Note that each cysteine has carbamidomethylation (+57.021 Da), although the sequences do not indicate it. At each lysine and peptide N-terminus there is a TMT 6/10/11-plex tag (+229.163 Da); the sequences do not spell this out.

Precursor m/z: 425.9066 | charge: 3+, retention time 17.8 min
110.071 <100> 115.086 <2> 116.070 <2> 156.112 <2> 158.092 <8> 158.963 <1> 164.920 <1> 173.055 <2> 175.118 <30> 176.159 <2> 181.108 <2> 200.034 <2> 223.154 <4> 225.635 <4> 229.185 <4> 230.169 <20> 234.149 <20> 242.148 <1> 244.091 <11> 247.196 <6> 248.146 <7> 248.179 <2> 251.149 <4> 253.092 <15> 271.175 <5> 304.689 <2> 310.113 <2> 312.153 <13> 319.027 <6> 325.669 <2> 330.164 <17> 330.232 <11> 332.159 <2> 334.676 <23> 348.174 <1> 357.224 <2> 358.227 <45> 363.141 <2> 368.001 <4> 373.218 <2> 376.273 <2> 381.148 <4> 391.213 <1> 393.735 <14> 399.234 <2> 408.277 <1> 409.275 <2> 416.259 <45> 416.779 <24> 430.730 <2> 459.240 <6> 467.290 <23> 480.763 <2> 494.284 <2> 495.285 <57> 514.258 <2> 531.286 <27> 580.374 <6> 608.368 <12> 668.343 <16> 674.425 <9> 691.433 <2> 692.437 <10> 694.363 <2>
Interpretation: QHIHDGALR (prob. 99%)
Modified residues: only the fixed ones; Formula: C52[13C]4H91N18[15N]O15; Theoretical neutral mass: 1274.7047 Da; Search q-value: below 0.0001; Protein: Mannosyl-oligosaccharide glucosidase (Mogs, Q80UM7); Protein's organism: Mus musculus; Measured neutral mass: 1274.698 Da; Stretches of unproven order: A7-L8
Fragment assignments:
110.071	H immonium
158.092	y1-NH3
173.055	int DG
175.118	y1
223.154	int HI-CO
230.169	cleaved tag
242.148	int GAL
244.091	int DGA
248.146	b2++
251.149	int HI
253.092	int HD
271.175	y2-NH3
304.689	b3++
310.113	int HDG
325.669	y6-H2O++
330.232	a1
334.676	y6++
358.227	b1
373.218	b4++
381.148	int HDGA
391.213	y7++
399.234	y4-NH3
416.259	y4
430.730	b5++
459.240	b6++
467.290	a2
495.285	b2
514.258	y5-NH3
531.286	y5
580.374	a3
608.368	b3
668.343	y6

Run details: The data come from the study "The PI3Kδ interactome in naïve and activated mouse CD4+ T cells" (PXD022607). The origin of the sample is Mus musculus. Experimental condition: material: CD4+ T cell blasts; extract: streptavidin affinity purification; mixed: p110δ-AviTag vs control pull-down, unstimulated vs TCR-stimulated. Proteins were subjected to digestion with trypsin. Instrument: Q Exactive Plus (fragmentation by HCD).